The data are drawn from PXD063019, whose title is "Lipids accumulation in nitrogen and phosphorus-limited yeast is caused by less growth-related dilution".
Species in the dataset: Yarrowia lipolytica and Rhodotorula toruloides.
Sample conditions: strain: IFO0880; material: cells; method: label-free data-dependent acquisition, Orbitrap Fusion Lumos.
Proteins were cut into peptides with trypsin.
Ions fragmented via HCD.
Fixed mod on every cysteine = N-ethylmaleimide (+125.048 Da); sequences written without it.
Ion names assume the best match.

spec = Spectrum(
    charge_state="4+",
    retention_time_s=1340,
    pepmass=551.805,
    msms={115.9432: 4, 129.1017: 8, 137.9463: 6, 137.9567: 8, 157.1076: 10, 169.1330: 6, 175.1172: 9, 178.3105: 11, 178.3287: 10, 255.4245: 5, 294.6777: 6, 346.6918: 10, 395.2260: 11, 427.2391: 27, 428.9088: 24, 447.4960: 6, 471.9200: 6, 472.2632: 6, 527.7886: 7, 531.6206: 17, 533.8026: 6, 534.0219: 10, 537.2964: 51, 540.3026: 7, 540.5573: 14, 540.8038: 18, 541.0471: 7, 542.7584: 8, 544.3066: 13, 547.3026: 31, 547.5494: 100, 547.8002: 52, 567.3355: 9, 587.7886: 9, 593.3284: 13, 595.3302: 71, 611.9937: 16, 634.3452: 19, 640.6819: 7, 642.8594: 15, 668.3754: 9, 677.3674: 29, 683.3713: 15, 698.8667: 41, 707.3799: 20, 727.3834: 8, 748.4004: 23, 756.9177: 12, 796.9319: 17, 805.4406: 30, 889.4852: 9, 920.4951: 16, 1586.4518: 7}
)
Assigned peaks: 175.1172 (y(1)); 395.2260 (y(11)^3+); 642.8594 (y(12)^2+); 428.9088 (y(12)^3+); 707.3799 (y(13)^2+); 471.9200 (y(13)^3+); 756.9177 (y(14)^2+); 805.4406 (y(15)^2+); 537.2964 (y(15)^3+); 889.4852 (y(17)^2+); 593.3284 (y(17)^3+); 640.6819 (y(19)^3+); 683.3713 (y(20)^3+); 427.2391 (b(4)); 595.3302 (b(6)); 346.6918 (b(7)^2+); 920.4951 (b(9)); 611.9937 (b(18)^3+); 677.3674 (b(20)^3+); 157.1076 (y(1)-H2O); 540.3026 (y(10)-NH3^2+); 634.3452 (y(12)-NH3^2+); 698.8667 (y(13)-NH3^2+); 748.4004 (y(14)-NH3^2+); 796.9319 (y(15)-NH3^2+); 567.3355 (a(6)); 547.3026 (p-H2O^4+); 547.5494 (p-NH3^4+); 547.8002 (p-NH3^4+ iso1)
Top hit: RQAAPAPVETSARPSSARPVR
Posterior probability: 99%
Alternatives: none
Formula: C92H158N34O29 | Share of listed intensity explained: 77% | Measured neutral mass: 2203.191 Da | Residues whose order the peaks leave open: P5-A6, S11-R18, P19-V20